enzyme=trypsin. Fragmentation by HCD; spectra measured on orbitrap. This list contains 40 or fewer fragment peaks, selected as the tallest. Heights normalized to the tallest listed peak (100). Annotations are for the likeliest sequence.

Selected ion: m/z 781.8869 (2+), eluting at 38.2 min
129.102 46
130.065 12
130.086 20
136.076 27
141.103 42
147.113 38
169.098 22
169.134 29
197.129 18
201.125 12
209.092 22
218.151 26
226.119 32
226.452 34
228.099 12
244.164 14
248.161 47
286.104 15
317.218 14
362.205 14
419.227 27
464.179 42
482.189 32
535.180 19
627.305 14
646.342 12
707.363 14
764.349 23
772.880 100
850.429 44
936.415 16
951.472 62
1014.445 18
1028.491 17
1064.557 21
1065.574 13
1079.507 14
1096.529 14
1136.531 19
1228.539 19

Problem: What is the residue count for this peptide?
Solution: Its length is 15 residues.

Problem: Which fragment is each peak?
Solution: y1-H2O at 129.102, y1-NH3 at 130.086, y1 at 147.113, y2-NH3 at 201.125, b2-NH3 at 209.092, y2 at 218.151, b2 at 226.119, y3 at 317.218, int(LTGF) at 419.227, b5-NH3 at 482.189, y6 at 646.342, precursor-H2O++ at 772.880, y8 at 850.429, y9 at 951.472, b10-H2O at 1014.445, y10 at 1064.557, b12-H2O at 1228.539

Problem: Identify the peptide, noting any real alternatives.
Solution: QPDGTLTGFDVDVAK
Chance of being right: 99%